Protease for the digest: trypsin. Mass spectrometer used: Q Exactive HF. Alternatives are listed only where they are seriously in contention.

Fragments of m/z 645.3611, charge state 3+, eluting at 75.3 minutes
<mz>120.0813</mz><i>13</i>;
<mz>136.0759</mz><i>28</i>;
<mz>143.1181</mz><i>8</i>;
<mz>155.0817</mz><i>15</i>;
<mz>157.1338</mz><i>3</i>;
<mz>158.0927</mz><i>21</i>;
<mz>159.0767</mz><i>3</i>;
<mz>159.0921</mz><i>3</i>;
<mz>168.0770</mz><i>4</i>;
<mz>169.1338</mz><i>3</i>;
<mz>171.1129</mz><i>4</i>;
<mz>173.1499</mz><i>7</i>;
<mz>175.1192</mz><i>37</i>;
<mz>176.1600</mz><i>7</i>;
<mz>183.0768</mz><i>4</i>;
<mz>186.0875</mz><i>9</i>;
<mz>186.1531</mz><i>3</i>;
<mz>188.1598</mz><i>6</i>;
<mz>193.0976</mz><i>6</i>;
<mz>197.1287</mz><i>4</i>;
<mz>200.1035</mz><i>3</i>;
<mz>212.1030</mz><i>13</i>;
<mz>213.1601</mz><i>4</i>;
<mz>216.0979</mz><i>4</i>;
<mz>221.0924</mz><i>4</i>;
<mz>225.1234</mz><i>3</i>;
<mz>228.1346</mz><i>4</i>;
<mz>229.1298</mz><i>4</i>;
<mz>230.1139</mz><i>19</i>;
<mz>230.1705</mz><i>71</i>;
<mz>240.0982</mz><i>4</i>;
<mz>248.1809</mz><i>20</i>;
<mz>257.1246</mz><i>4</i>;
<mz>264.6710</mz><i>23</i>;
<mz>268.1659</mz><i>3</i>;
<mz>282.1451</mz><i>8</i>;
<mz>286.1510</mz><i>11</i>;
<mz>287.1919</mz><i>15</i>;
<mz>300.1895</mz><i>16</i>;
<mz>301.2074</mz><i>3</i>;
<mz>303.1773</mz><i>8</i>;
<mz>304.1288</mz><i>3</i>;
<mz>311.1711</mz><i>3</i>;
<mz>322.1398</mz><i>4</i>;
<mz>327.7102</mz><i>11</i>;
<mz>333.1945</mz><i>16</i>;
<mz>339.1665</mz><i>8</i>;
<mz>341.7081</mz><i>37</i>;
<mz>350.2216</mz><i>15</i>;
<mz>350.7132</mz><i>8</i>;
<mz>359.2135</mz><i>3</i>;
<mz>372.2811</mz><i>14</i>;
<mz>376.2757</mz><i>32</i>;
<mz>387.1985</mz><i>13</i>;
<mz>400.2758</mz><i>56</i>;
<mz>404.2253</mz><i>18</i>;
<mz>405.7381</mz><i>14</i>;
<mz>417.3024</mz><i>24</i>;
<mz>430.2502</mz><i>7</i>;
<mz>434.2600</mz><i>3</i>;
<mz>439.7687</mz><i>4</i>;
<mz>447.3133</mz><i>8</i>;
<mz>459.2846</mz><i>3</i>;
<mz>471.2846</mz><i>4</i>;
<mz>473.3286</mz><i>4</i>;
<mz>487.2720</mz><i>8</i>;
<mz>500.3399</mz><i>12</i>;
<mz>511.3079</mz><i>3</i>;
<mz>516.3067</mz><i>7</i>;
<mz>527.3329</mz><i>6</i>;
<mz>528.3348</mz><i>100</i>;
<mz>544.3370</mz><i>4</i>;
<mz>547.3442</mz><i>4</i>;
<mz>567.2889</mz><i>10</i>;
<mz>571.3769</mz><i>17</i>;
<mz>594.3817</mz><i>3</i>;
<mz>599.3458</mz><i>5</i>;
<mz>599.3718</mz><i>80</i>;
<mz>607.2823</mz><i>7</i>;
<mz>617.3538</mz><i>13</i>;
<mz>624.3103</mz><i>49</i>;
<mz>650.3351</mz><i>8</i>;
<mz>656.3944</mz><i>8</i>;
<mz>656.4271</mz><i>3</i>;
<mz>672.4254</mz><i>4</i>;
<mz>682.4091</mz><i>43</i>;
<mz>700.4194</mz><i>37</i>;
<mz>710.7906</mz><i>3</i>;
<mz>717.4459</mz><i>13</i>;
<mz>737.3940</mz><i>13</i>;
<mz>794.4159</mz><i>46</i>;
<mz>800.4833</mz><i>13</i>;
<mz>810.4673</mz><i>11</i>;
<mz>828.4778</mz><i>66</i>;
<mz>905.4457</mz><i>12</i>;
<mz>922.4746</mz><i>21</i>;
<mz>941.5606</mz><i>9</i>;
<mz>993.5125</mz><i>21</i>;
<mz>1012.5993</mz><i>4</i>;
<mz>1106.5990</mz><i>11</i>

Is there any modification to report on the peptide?
Yes, list a TMT 6/10/11-plex tag on the N-terminus.

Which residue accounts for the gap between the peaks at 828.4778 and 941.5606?
Delta = 113.0828; match: leucine or isoleucine (L/I) (residue mass 113.0841).

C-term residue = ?
R, arginine.

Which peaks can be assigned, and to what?
y1 +R	175.1192
y3 +GA	303.1773
y4 +T	404.2253
y5 +Y	567.2889
y6 +G	624.3103
y7 +L	737.3940
y8 +G	794.4159
y9 +Q	922.4746
y10 +A	993.5125
y11 +L	1106.5990
b1 +(tmt)-G	287.1919
b2 +L	400.2758
b3 +Q	528.3348
b4 +A	599.3718
b5 +T	700.4194
b6 +Q	828.4778
b7 +L	941.5606
b8 +A	1012.5993
y1-NH3	158.0927
y2-NH3	229.1298
y3-NH3	286.1510
y4-NH3	387.1985
y6-NH3	607.2823
y9-NH3	905.4457
b3-NH3	511.3079
b5-H2O	682.4091
b6-H2O	810.4673
a2	372.2811
a3	500.3399
a4	571.3769
a5	672.4254
a6	800.4833
GL-CO internal	143.1181
TG internal	159.0767
GL internal	171.1129
QG internal	186.0875
GY-CO internal	193.0976
QA internal	200.1035
TQ-H2O internal	212.1030
GY internal	221.0924
GLG internal	228.1346
TQ internal	230.1139
AQG internal	257.1246
GYT-H2O internal	304.1288
GYT internal	322.1398
imm. Y	136.0759
intact tag	230.1705

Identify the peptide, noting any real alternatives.
(tmt)-GLQATQLAQGLGYTGAR, very high

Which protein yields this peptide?
Thiosulfate sulfurtransferase (rhodanese)-like domain containing 1 (Tstd1, E9PY03), residues 103 to 119.

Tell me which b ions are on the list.
b1, b2, b3, b4, b5, b6, b7 and b8.

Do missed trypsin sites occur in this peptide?
No missed cleavages.

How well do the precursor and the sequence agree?
Calculation gives m/z 645.3601, hence an error of +1.6 ppm.